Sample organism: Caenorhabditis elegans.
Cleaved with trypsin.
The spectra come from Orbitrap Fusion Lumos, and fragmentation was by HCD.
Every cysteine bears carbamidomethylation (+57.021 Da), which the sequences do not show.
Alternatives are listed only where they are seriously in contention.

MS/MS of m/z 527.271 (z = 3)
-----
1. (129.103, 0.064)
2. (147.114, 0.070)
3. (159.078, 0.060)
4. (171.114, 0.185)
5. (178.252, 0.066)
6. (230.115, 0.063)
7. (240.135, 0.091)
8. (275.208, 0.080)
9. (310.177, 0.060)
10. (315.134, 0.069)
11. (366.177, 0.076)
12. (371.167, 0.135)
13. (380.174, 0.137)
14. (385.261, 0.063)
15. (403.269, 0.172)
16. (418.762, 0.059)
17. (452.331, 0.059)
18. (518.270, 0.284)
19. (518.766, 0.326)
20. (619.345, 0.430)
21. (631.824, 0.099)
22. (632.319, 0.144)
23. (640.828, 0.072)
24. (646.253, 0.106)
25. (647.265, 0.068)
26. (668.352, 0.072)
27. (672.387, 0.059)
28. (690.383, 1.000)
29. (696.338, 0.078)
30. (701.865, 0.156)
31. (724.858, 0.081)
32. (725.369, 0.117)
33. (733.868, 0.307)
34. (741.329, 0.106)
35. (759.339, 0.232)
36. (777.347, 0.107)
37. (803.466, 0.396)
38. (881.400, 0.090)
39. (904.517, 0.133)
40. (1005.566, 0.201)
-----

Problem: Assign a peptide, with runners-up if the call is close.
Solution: IGEQM(ox)TTIATDQKK
Assignment confidence: high

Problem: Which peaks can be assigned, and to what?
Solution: y1-H2O+ = 129.10, y1+ = 147.11, b2+ = 171.11, y2+ = 275.21, y5++ = 310.18, int GEQ = 315.13, y3-H2O+ = 385.26, y3+ = 403.27, y5+ = 619.35, y11-H2O++ = 631.82, y11-NH3++ = 632.32, y11++ = 640.83, y6+ = 690.38, y13-CH4SO++ = 701.87, y13-H2O++ = 724.86, y13++ = 733.87, b7-H2O+ = 759.34, b7+ = 777.35, y7+ = 803.47, y8+ = 904.52, y9+ = 1005.57

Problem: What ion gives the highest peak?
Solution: The ion observed at m/z 690.383 is y6+. It represents the last 6 residues (ATDQKK), charge 1+.